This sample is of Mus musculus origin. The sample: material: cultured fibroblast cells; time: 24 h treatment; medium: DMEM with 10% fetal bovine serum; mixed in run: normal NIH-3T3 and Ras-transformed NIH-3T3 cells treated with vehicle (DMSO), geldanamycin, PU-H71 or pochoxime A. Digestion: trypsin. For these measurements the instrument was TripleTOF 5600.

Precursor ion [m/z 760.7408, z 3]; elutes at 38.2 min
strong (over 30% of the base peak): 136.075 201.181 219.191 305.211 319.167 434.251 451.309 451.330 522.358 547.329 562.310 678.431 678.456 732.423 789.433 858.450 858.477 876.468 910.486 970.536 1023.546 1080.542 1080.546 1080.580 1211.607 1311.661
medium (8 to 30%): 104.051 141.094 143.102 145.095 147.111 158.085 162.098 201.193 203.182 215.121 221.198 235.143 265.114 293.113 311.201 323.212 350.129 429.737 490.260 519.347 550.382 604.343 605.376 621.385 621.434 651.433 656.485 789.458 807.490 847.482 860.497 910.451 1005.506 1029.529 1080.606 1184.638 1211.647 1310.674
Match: [+304.2054]-ELGQGSFGMVYEGVAK[+304.2054]
Certainty: very high, 99%
PTMs: an iTRAQ 8-plex tag on the N-terminus and an iTRAQ 8-plex tag on K16 | Molecular formula: C88[13C]14H162N24[15N]2O30S | Theoretical neutral mass: 2279.2081 Da | Precursor error: -3.3 ppm | From protein: Insulin-like growth factor 1 receptor (Igf1r, Q60751) | Organism: Mus musculus | Precursor neutral mass: 2279.201 Da
Peak annotations: imm(M) = 104.051, imm(Y) = 136.075, YE internal = 293.113, tag ion = 305.211, b1+ = 434.251, a2+ = 519.347, y2+ = 522.358, b2+ = 547.329, y3+ = 621.434, y4+ = 678.456, b4+ = 732.423, b5+ = 789.433, y5+ = 807.490, b6-H2O+ = 858.450, b6+ = 876.468, y6+ = 970.536, b7+ = 1023.546, b8+ = 1080.546, b9+ = 1211.607, b10+ = 1310.674